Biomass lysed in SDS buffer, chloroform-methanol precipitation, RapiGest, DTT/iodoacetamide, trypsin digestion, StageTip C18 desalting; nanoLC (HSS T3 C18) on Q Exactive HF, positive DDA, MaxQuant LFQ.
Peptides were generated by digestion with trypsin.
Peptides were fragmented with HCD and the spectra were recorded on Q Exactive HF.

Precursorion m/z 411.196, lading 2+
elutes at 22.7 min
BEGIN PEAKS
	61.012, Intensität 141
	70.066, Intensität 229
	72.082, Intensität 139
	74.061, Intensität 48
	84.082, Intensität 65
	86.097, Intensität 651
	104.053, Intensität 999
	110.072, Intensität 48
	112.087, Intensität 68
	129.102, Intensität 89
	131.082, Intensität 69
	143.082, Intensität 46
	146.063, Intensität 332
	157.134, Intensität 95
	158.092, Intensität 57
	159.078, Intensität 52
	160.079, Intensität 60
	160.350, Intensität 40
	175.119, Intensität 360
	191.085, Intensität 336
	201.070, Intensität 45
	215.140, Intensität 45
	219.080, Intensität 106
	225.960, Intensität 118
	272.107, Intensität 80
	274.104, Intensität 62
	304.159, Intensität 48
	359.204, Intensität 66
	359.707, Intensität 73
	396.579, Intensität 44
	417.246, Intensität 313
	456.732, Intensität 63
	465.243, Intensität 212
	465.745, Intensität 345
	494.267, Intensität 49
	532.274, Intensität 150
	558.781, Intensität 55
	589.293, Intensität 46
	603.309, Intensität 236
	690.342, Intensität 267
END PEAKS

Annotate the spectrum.
y1	175.12
y2	304.16
y3	417.25
y4	532.27
y5	603.31
y6	690.34
b2	219.08
y1-NH3	158.09
b2-H2O	201.07
b3-H2O	272.11
a2	191.09
int. SA-CO	131.08
int. SA	159.08
int. SAD	274.10
imm L/I	86.10
imm M	104.05
imm R-NH3	112.09

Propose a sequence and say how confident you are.
MSADLER, 99%

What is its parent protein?
Phosphate-specific transport system accessory protein PhoU (phoU, A0ABY6IB56), residues 86 to 92.